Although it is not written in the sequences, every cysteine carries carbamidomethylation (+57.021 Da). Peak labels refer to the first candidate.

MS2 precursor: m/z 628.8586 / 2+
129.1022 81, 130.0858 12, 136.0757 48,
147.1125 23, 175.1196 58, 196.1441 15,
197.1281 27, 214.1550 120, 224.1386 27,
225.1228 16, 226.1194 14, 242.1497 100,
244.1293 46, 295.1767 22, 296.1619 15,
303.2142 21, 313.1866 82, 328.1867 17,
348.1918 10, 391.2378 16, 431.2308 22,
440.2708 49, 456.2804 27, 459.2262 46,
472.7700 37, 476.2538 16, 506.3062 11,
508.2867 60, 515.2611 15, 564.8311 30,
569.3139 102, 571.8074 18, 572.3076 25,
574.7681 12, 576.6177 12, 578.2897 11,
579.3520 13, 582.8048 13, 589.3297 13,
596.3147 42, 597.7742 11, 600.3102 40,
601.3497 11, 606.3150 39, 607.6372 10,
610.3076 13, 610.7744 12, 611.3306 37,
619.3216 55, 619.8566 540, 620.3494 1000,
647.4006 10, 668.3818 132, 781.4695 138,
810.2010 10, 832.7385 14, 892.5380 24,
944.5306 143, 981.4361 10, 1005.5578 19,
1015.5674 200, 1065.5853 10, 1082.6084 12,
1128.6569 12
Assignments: 620.3494 (parent-NH3++), 619.8566 (parent-H2O++), 1015.5674 (y8), 944.5306 (y7), 781.4695 (y6), 668.3818 (y5), 214.1550 (a2), 569.3139 (y4), 242.1497 (b2), 313.1866 (b3), 508.2867 (y8++), 175.1196 (y1), 440.2708 (y3), 136.0757 (Imm-Y), 459.2262 (b4-NH3), 472.7700 (y7++), 564.8311 (y9++), 224.1386 (b2-H2O), 572.3076 (b5-NH3), 295.1767 (b3-H2O), 303.2142 (y2), 391.2378 (y6++), 476.2538 (b4), 225.1228 (b2-NH3), 296.1619 (b3-NH3), 589.3297 (b5), 1128.6569 (y9), 1082.6084 (b9), 1065.5853 (b9-NH3), 348.1918 (internal LAY)
Best candidate: QLAYLVEHKR 99%
Modifications: none
Elemental formula: C57H93N17O15
Mass error: -0.8 ppm
Precursor neutral mass: 1255.703 Da

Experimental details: The sample: run type: standard. Dissociation method: HCD. Material: synthetic peptides.